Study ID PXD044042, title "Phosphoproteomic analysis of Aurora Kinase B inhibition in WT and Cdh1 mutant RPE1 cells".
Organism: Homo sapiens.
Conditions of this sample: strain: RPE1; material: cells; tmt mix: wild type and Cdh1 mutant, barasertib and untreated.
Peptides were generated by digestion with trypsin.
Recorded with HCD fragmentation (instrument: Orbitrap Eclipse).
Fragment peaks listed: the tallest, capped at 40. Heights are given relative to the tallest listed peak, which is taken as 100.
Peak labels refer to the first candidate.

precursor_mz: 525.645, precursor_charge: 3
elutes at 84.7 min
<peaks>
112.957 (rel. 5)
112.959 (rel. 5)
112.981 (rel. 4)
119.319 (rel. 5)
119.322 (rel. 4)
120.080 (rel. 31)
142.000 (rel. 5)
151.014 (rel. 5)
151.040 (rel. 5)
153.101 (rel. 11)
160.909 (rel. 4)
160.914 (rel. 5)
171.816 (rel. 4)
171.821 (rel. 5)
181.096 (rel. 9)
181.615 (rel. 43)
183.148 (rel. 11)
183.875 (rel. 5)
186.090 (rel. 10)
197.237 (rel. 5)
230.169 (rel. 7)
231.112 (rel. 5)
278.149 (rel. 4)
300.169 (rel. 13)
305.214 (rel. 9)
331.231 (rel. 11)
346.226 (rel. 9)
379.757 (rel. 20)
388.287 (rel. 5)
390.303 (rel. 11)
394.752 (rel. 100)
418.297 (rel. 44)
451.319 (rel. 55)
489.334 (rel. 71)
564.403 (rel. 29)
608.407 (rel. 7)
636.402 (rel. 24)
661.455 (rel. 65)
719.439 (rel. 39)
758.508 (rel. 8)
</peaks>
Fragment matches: 120.080: immonium F; 305.214: cleaved tag; 331.231: y3(2+); 379.757: y4(2+); 390.303: a1; 418.297: b1; 451.319: y1; 489.334: b2; 564.403: y2; 608.407: a3; 636.402: b3; 661.455: y3; 719.439: b4-H3PO4; 758.508: y4
Peptide call: (+304.21)-LAFT(+79.97)PPIK(+304.21) - almost certain, 99%
Molecular formula: C60[13C]14H122N11[15N]4O19P
Organism: Homo sapiens
Neutral mass: 1573.913 Da
Peptide ends: one end was not made by the enzyme